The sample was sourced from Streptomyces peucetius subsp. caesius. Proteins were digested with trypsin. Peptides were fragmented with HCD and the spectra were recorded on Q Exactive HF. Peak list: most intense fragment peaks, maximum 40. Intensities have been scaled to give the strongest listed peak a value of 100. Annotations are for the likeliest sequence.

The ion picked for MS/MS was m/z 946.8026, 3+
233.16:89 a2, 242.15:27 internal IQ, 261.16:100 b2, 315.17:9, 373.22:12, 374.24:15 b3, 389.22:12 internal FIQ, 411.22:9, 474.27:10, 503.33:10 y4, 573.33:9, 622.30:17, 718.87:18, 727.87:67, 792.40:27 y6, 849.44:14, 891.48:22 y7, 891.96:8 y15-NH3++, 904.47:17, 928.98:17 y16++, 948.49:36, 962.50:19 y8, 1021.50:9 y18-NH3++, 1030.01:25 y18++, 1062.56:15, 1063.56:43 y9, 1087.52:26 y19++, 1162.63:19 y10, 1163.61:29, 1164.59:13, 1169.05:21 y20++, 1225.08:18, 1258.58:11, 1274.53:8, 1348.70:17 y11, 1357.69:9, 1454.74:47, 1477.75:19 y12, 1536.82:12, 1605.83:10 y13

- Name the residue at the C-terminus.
  Lysine, symbol K.

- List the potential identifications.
  LFIQYN[+0.9840]SDGGHKEWVTAVC[+57.0215]ESIRK - 0.99